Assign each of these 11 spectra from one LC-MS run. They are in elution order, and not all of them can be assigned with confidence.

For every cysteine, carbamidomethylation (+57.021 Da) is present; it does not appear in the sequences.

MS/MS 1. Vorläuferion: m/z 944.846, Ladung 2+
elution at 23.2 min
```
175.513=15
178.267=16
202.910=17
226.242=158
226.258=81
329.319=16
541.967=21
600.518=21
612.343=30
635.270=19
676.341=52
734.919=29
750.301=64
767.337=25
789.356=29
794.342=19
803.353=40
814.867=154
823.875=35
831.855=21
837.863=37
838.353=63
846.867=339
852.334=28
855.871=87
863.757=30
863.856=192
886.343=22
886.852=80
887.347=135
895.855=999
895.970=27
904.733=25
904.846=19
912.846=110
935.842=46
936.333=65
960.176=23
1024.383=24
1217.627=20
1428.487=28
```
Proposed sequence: DFSREDS[Phospho]ES[Phospho]PM[Oxidation]KER
Confidence: 90%
Backbone bonds with an ion: 4 of 13 | Measured neutral mass: 1887.677 Da
Annotated peaks: 612.343: y5-CH4SO; 635.270: b5; 676.341: y5; 750.301: b6; 838.353: y13-H3PO4²⁺; 887.347: y13²⁺; 895.855: precursor-H3PO4²⁺; 912.846: precursor-CH4SO²⁺; 935.842: precursor-H2O²⁺; 936.333: precursor-NH3²⁺

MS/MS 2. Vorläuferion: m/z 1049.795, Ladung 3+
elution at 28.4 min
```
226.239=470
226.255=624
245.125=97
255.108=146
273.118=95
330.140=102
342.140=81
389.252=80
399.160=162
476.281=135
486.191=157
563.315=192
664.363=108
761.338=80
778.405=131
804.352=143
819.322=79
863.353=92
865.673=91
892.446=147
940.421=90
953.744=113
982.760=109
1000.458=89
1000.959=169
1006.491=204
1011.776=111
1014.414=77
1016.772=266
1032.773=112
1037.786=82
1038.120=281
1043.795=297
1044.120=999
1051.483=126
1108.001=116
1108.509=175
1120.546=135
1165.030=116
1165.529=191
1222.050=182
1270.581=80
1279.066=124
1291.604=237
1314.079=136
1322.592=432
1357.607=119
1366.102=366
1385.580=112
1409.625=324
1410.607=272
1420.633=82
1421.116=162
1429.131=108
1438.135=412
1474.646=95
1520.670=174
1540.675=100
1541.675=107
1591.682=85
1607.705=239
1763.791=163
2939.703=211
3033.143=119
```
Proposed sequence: GGSAGSSSNNNNTHVGVSGGDGNNNNNTSSTLR
Confidence: 99%
Backbone bonds with an ion: 22 of 32 | Measured neutral mass: 3146.363 Da
Annotated peaks: 245.125: a4; 255.108: b4-H2O; 273.118: b4; 330.140: b5; 389.252: y3; 399.160: b6-H2O; 476.281: y4; 486.191: b7-H2O; 563.315: y5; 664.363: y6; 778.405: y7; 804.352: y16²⁺; 819.322: b10; 892.446: y8; 1000.458: y20²⁺; 1000.959: y20²⁺ M+1; 1006.491: y9; 1011.776: y31³⁺; 1014.414: b23²⁺; 1043.795: precursor-H2O³⁺; 1044.120: precursor-NH3³⁺; 1108.001: y22²⁺; 1108.509: y22²⁺ M+1; 1120.546: y10; 1165.030: y23²⁺; 1165.529: y23²⁺ M+1; 1222.050: y24²⁺; 1279.066: y25²⁺; 1291.604: y12; 1314.079: y26-NH3²⁺; 1322.592: y26²⁺; 1357.607: y27-NH3²⁺; 1366.102: y27²⁺; 1409.625: y28²⁺; 1429.131: y29-H2O²⁺; 1438.135: y29²⁺; 1520.670: y15; 1540.675: b17; 1541.675: b17 M+1; 1607.705: y16; 1763.791: y18

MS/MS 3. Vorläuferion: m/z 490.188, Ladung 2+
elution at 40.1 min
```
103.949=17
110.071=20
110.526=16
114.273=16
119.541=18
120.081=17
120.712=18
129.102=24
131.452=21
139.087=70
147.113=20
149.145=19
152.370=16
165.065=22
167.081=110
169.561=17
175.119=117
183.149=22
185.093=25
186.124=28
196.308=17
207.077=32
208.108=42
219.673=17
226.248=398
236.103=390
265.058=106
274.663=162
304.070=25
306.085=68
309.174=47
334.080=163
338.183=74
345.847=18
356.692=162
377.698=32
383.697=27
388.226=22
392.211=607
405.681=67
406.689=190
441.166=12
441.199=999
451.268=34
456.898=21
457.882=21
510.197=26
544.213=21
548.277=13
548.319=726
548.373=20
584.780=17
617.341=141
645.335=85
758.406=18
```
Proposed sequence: S[Phospho]PS[Phospho]PLYR
Confidence: 99%
Backbone bonds with an ion: 6 of 6 | Measured neutral mass: 978.361 Da
Annotated peaks: 167.081: b2-H3PO4; 175.119: y1; 265.058: b2; 274.663: y4²⁺; 309.174: y5-H3PO4²⁺; 334.080: b3-H3PO4; 338.183: y2; 406.689: y6²⁺; 441.199: precursor-H3PO4²⁺; 451.268: y3; 544.213: b5-H3PO4; 548.319: y4; 617.341: y5-H3PO4

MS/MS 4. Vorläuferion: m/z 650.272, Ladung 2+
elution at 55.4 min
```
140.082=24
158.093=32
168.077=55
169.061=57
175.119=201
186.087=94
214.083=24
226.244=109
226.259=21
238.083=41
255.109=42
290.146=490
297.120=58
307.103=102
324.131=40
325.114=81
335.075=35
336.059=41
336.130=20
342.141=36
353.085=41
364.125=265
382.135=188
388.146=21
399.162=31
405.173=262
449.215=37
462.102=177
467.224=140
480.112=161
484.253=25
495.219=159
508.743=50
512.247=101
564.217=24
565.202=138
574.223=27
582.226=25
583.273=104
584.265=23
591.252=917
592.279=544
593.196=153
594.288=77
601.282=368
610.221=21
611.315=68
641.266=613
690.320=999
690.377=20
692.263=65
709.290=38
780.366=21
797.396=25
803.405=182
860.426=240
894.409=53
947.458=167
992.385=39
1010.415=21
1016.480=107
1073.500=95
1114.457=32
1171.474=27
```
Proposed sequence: QGS[Phospho]SGIVWDDR
Confidence: 99%
Backbone bonds with an ion: 10 of 10 | Measured neutral mass: 1298.529 Da
Annotated peaks: 158.093: a2; 168.077: b2-H2O; 169.061: b2-NH3; 175.119: y1; 186.087: b2; 255.109: b3-H3PO4; 290.146: y2; 335.075: b3-H2O; 336.059: b3-NH3; 342.141: b4-H3PO4; 353.085: b3; 388.146: y3-NH3; 399.162: b5-H3PO4; 405.173: y3; 480.112: b5-NH3; 508.743: y9-H3PO4²⁺; 512.247: b6-H3PO4; 574.223: y4-NH3; 582.226: a6; 591.252: y4; 593.196: b6-NH3; 601.282: precursor-H3PO4²⁺; 610.221: b6; 611.315: b7-H3PO4; 641.266: precursor-H2O²⁺; 690.320: y5; 692.263: b7-NH3; 709.290: b7; 797.396: b8-H3PO4; 803.405: y6; 860.426: y7; 947.458: y8; 992.385: b9-H2O; 1016.480: y9-H3PO4; 1073.500: y10-H3PO4; 1114.457: y9; 1171.474: y10

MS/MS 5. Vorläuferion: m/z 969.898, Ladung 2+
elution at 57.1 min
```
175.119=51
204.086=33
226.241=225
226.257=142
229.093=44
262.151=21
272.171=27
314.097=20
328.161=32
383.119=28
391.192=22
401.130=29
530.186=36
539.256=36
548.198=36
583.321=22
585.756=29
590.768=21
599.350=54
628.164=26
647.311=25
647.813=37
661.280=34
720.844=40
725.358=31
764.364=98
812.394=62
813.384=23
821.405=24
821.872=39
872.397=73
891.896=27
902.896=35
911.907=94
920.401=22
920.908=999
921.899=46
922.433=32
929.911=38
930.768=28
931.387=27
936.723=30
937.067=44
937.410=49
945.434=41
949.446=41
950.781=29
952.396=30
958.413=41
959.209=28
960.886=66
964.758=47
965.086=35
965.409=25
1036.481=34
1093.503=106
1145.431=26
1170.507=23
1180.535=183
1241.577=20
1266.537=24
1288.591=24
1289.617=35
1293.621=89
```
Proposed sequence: S[Phospho]EDSFLSGSHSSVNYSR
Confidence: 99%
Backbone bonds with an ion: 13 of 16 | Measured neutral mass: 1937.781 Da
Annotated peaks: 175.119: y1; 262.151: y2; 314.097: b3-H3PO4; 401.130: b4-H3PO4; 539.256: y4; 548.198: b5-H3PO4; 590.768: y11²⁺; 628.164: b5-H2O; 647.311: y12²⁺; 647.813: y12²⁺ M+1; 661.280: b6-H3PO4; 720.844: y13²⁺; 725.358: y6; 764.364: y14²⁺; 812.394: y7; 821.872: y15²⁺; 920.908: precursor-H3PO4²⁺; 949.446: y8; 960.886: precursor-H2O²⁺; 1036.481: y9; 1093.503: y10; 1180.535: y11; 1293.621: y12

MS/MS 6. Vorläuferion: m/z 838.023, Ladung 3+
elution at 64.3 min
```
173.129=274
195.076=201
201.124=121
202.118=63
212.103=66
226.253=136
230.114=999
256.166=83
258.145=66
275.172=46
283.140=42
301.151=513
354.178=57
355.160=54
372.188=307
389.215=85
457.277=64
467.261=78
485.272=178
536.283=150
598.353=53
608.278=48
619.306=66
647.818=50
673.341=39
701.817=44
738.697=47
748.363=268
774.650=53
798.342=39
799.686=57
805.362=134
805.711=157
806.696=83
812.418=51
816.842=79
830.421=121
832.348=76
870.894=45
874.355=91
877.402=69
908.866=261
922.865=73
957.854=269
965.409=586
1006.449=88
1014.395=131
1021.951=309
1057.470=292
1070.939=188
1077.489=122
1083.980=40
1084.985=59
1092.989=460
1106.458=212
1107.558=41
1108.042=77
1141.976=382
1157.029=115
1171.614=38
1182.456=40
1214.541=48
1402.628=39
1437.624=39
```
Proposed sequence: TQAALIS[Phospho]DDDTSHAEEPDFNQK
Confidence: 99%
Backbone bonds with an ion: 16 of 21 | Measured neutral mass: 2511.047 Da
Annotated peaks: 202.118: a2; 212.103: b2-H2O; 230.114: b2; 256.166: AAL internal; 258.145: y2-NH3; 275.172: y2; 283.140: b3-H2O; 301.151: b3; 354.178: b4-H2O; 355.160: b4-NH3; 372.188: b4; 389.215: y3; 457.277: a5; 467.261: b5-H2O; 485.272: b5; 536.283: y4; 598.353: b6; 701.817: y12²⁺; 748.363: y6; 805.362: precursor-H3PO4³⁺; 816.842: y14²⁺; 832.348: precursor-NH3³⁺; 874.355: y15²⁺; 877.402: y7; 908.866: y16-H3PO4²⁺; 922.865: b17-NH3²⁺; 957.854: y16²⁺; 965.409: y17-H3PO4²⁺; 1006.449: y8; 1014.395: y17²⁺; 1021.951: y18-H3PO4²⁺; 1057.470: y19-H3PO4²⁺; 1070.939: y18²⁺; 1077.489: y9; 1092.989: y20-H3PO4²⁺; 1106.458: y19²⁺; 1141.976: y20²⁺; 1214.541: y10; 1402.628: y12

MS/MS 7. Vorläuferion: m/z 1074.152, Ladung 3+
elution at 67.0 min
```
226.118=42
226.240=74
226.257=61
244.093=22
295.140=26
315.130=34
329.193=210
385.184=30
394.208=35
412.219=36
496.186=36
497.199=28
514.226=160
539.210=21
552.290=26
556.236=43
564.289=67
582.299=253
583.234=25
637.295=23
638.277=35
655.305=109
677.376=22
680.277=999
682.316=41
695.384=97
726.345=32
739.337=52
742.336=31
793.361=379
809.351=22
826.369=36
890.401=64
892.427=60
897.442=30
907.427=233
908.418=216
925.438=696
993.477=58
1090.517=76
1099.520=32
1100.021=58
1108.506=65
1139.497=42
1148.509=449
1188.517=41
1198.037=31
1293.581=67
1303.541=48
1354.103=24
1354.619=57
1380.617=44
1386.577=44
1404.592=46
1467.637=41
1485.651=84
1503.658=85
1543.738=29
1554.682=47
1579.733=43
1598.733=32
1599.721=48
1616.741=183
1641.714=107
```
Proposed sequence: AQANEPQSVPETNNVSSSSGQDTVLPSS[Phospho]PGR
Confidence: 95%
Next best: AQANEPQSVPETNNVSSSSGQDTVLPS[Phospho]SPGR (prob. 5%)
These differ only in where the modification sits.
Backbone bonds with an ion: 17 of 30 | Measured neutral mass: 3219.434 Da
Annotated peaks, assuming the first: 226.118: PQ internal; 244.093: NE internal; 315.130: ANE internal; 329.193: y3; 385.184: b4; 412.219: PQSV internal; 496.186: y4; 497.199: b5-NH3; 514.226: b5; 556.236: PETNN internal; 582.299: y6-H3PO4; 655.305: PETNNV internal; 680.277: y6; 695.384: y7-H3PO4; 739.337: b7; 793.361: y7; 826.369: b8; 892.427: y8; 897.442: a9; 907.427: b9-H2O; 908.418: b9-NH3; 925.438: b9; 993.477: y9; 1099.520: y22-H3PO4²⁺; 1100.021: y22-H3PO4²⁺ M+1; 1108.506: y10; 1139.497: y22-H2O²⁺; 1148.509: y22²⁺; 1198.037: y23²⁺; 1293.581: y12; 1354.103: y26²⁺; 1380.617: y13; 1467.637: y14; 1543.738: y16-H3PO4; 1554.682: y15; 1579.733: b15; 1641.714: y16

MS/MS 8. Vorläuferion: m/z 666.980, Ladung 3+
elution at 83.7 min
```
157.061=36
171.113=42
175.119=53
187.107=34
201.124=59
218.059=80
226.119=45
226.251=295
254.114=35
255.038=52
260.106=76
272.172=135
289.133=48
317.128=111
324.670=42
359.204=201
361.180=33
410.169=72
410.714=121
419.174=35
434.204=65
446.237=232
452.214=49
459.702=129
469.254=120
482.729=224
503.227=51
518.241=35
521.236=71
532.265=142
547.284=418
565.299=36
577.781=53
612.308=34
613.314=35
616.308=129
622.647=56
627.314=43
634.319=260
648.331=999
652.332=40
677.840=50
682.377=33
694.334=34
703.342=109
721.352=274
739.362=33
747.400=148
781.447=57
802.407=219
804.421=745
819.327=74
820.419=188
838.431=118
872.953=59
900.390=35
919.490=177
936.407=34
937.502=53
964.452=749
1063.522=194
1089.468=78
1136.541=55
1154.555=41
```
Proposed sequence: SS[Phospho]PPTSLSVVCGVTTSSPR
Confidence: 75%
Next best: S[Phospho]SPPTSLSVVCGVTTSSPR (prob. 20%)
These differ only in where the modification sits.
Measured neutral mass: 1997.918 Da
Annotated peaks, assuming the first: 157.061: b2-H3PO4; 175.119: y1; 187.107: SV internal; 201.124: SL internal; 218.059: CG internal; 254.114: b3-H3PO4; 255.038: b2; 260.106: VC internal; 272.172: y2; 317.128: VCG internal; 324.670: y6²⁺; 359.204: y3; 446.237: y4; 452.214: b5-H3PO4; 482.729: y9²⁺; 532.265: y10²⁺; 547.284: y5; 616.308: y12-H2O²⁺; 634.319: precursor-H3PO4³⁺; 648.331: y6; 652.332: b7-H3PO4; 739.362: b8-H3PO4; 747.400: y7; 804.421: y8; 819.327: b8-H2O; 838.431: b9-H3PO4; 872.953: y17²⁺; 936.407: b9; 937.502: b10-H3PO4; 964.452: y9; 1063.522: y10; 1154.555: b12-H3PO4

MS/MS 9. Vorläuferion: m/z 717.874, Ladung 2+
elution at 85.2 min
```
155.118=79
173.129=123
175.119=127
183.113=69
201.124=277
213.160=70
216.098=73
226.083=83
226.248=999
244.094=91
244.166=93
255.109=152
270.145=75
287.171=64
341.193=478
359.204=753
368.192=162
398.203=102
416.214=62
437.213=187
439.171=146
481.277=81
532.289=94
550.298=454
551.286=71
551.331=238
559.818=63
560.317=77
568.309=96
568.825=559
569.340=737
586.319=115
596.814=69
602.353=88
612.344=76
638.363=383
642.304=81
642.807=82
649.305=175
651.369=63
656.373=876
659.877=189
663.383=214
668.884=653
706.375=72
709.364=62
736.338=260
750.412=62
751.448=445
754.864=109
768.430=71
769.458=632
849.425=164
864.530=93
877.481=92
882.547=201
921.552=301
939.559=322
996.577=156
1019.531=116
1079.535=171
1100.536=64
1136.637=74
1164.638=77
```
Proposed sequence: LSSQGLLSPIPS[Phospho]R
Confidence: 75%
Next best: LSSQGLLS[Phospho]PIPSR (prob. 25%)
These differ only in where the modification sits.
Measured neutral mass: 1433.733 Da
Annotated peaks, assuming the first: 173.129: a2; 175.119: y1; 183.113: b2-H2O; 201.124: b2; 216.098: SQ internal; 270.145: b3-H2O; 341.193: y3-H3PO4; 398.203: b4-H2O; 416.214: b4; 439.171: y3; 551.331: y5-H3PO4; 568.309: b6-H2O; 568.825: y11-H3PO4²⁺; 586.319: b6; 612.344: y12-H3PO4²⁺; 638.363: y6-H3PO4; 649.305: y5; 668.884: precursor-H3PO4²⁺; 709.364: precursor-NH3²⁺; 736.338: y6; 751.448: y7-H3PO4; 768.430: b8-H2O; 849.425: y7; 864.530: y8-H3PO4; 921.552: y9-H3PO4; 996.577: b10; 1019.531: y9; 1136.637: y11-H3PO4

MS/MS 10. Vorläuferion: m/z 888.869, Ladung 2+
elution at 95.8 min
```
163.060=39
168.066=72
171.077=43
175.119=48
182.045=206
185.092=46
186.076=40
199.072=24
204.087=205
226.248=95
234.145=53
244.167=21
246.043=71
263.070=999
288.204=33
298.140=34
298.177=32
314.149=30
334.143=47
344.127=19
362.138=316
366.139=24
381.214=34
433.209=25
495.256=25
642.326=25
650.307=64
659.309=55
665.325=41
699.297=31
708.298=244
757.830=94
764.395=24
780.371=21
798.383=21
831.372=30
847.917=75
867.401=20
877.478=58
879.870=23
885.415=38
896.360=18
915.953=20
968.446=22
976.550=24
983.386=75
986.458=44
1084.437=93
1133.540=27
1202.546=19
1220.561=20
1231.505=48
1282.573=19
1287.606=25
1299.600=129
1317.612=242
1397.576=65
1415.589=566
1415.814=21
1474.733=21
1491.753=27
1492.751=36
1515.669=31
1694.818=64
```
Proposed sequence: DM[Oxidation]VPSFTSS[Phospho]SFNFSK
Confidence: 45%
Next best: DM[Oxidation]VPSFTSSS[Phospho]FNFSK (prob. 40%)
These differ only in where the modification sits.
Measured neutral mass: 1775.723 Da
Annotated peaks, assuming the first: 185.092: PS internal; 199.072: b2-CH4SO; 234.145: y2; 263.070: b2; 298.140: b3-CH4SO; 334.143: a3; 344.127: b3-H2O; 362.138: b3; 381.214: y3; 433.209: PSFT internal; 495.256: y4; 642.326: y5; 659.309: y12-H3PO4²⁺; 699.297: y12-H2O²⁺; 708.298: y12²⁺; 757.830: y13²⁺; 798.383: y7-H3PO4; 885.415: y8-H3PO4; 896.360: y7; 983.386: y8; 986.458: y9-H3PO4; 1084.437: y9; 1220.561: y11-H3PO4; 1231.505: y10; 1317.612: y12-H3PO4; 1397.576: y12-H2O; 1415.589: y12

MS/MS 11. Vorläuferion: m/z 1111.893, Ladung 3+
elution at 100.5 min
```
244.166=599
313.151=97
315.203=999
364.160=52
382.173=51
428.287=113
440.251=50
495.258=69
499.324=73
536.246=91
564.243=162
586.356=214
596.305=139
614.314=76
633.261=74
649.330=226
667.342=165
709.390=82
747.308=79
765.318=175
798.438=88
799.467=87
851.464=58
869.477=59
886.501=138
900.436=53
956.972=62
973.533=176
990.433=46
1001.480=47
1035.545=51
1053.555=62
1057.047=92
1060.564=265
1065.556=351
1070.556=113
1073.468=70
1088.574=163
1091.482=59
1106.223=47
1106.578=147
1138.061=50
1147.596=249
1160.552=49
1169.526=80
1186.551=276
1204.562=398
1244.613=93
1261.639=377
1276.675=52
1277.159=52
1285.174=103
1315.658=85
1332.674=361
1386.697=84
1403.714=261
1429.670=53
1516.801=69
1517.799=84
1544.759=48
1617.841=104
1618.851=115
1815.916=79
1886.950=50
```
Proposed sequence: VSS[Phospho]PISNPQTLPQSSITLAANSSSSNVSAIAPK
Confidence: 75%
Next best: VS[Phospho]SPISNPQTLPQSSITLAANSSSSNVSAIAPK (prob. 20%)
These differ only in where the modification sits.
Measured neutral mass: 3332.657 Da
Annotated peaks, assuming the first: 244.166: y2; 313.151: PQS internal; 315.203: y3; 428.287: y4; 440.251: PQTL internal; 499.324: y5; 536.246: a5; 564.243: b5; 586.356: y6; 614.314: PQSSIT internal; 633.261: b6-H2O; 667.342: b7-H3PO4; 747.308: b7-H2O; 765.318: b7; 799.467: y8; 869.477: y9-NH3; 886.501: y9; 973.533: y10; 990.433: b9; 1057.047: y22-NH3²⁺; 1060.564: y11; 1065.556: y22²⁺; 1073.468: b10-H2O; 1091.482: b10; 1106.223: precursor-NH3³⁺; 1106.578: b11-H3PO4; 1147.596: y12; 1186.551: b11-H2O; 1204.562: b11; 1244.613: y13-NH3; 1261.639: y13; 1276.675: y26-NH3²⁺; 1285.174: y26²⁺; 1315.658: y14-NH3; 1332.674: y14; 1386.697: y15-NH3; 1403.714: y15; 1429.670: b13; 1516.801: y16; 1517.799: y16 M+1; 1617.841: y17; 1618.851: b16-H3PO4

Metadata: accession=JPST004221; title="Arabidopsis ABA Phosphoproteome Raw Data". The sample derives from Arabidopsis thaliana. Recorded for this sample: strain: Col-0; genotype: wild type; material: root; treatment: abscisic acid (ABA); dose: 50 µM; time: 0 min; extract: phosphopeptide enrichment (HAMMOC). Cleaved with trypsin. For these measurements the instrument was Q Exactive and fragmentation was done by HCD.